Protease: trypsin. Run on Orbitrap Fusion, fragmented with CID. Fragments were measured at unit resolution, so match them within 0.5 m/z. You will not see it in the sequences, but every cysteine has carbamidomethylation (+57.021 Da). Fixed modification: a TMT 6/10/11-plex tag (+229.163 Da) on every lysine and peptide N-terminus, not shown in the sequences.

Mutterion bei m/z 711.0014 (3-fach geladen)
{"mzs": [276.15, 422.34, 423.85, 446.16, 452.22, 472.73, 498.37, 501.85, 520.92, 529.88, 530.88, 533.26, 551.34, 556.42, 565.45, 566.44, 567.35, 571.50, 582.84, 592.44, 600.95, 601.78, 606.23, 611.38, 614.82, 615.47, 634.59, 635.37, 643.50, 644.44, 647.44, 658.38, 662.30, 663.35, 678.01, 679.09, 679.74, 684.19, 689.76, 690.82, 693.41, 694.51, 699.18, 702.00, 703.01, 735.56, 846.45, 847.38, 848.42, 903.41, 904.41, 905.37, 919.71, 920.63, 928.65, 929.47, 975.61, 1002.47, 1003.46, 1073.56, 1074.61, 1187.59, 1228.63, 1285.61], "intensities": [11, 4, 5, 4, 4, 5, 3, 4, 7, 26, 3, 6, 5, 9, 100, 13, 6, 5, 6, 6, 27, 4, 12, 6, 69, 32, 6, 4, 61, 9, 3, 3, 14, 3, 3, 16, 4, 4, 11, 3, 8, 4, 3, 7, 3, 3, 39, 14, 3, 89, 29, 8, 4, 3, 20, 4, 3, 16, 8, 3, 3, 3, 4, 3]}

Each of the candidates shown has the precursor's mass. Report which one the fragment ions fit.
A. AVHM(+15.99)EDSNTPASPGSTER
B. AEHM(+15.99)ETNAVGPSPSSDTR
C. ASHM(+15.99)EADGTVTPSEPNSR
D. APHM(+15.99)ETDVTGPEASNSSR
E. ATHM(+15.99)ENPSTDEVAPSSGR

B, that is, AEHM(+15.99)ETNAVGPSPSSDTR. The number of matched b and y ions is 6 for A, 22 for B, 1 for C, 4 for D and 3 for E.

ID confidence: 0.99
Fragment annotation: 276.15 is y2 | 422.34 is b5^2 | 423.85 is y8^2 | 452.22 is y9^2 | 472.73 is b6^2 | 501.85 is y10^2 | 529.88 is b7^2 | 556.42 is b8-H2O^2 | 565.45 is b8^2 or y5 | 606.23 is b9-H2O^2 or b9-NH3^2 | 614.82 is b9^2 | 643.50 is b10^2 | 662.30 is y6 | 663.35 is y6 M+1 | 735.56 is b12^2 | 846.45 is y8 | 847.38 is y8 M+1 | 903.41 is y9 | 904.41 is y9 M+1 | 928.65 is b16^2 | 1002.47 is y10 | 1003.46 is y10 M+1 | 1073.56 is y11 | 1187.59 is y12 | 1228.63 is b9 | 1285.61 is b10